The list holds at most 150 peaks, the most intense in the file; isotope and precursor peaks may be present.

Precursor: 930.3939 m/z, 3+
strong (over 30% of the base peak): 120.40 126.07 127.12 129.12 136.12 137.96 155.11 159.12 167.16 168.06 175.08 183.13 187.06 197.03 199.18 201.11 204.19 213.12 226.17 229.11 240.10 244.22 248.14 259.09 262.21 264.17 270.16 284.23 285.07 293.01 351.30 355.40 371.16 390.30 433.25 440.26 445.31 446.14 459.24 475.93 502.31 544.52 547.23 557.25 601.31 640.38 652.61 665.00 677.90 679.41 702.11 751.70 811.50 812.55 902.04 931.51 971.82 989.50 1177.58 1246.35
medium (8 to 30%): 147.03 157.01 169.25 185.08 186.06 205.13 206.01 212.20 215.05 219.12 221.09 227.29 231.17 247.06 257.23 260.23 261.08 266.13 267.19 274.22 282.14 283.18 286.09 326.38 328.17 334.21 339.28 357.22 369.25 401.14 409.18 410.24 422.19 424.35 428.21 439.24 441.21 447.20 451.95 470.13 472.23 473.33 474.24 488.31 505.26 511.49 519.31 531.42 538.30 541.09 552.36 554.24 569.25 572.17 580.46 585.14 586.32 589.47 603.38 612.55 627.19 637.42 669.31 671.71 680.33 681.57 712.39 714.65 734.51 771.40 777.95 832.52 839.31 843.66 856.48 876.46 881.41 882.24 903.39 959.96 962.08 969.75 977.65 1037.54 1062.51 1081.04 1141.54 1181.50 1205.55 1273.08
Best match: no peptide assigned
Measured neutral mass: 2788.160 Da

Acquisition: The biological material was derived from Mus musculus. MS/MS acquired on Orbitrap Fusion Lumos. MS2 resolution: low (0.5 m/z tolerance).